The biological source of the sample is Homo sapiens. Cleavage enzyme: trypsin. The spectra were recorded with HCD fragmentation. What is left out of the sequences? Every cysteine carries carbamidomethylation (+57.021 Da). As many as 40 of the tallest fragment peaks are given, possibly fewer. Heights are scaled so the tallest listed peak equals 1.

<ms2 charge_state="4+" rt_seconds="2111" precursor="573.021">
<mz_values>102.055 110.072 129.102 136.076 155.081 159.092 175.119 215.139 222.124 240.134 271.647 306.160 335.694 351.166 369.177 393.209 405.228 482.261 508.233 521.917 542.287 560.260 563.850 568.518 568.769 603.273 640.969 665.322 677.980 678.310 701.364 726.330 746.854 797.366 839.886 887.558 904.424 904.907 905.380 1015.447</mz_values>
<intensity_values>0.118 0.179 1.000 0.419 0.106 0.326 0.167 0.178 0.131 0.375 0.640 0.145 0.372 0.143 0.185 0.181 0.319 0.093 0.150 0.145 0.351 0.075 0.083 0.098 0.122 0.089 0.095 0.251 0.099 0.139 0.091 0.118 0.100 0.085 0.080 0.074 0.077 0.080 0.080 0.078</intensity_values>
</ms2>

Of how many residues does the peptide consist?
18 residues.

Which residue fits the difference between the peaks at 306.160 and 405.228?
Spacing 99.068 -> valine (V), residue mass 99.068.

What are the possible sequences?
(-17.03)-QKELEDAYWKDDDKHVMR (confidence 0.99)

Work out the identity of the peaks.
271.647: y4(2+), 136.076: imm. Y, 240.134: b2, 335.694: y5(2+), 542.287: y4, 159.092: imm. W, 405.228: y3, 665.322: y10(2+), 369.177: b3, 393.209: y6(2+), 110.072: imm. H, 175.119: y1, 508.233: y8(2+), 521.917: y12(3+), 306.160: y2, 351.166: b3-18, 222.124: b2-18, 568.769: precursor-17(4+), 102.055: imm. E, 726.330: b6, 746.854: y11(2+), 568.518: precursor-18(4+), 640.969: y15(3+), 482.261: b4, 603.273: y14(3+), 797.366: b7, 839.886: y13(2+), 560.260: y13(3+)

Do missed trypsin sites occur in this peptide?
After K2, K10 and K14; 3 in total.

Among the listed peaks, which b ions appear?
b2, b3, b4, b6 and b7.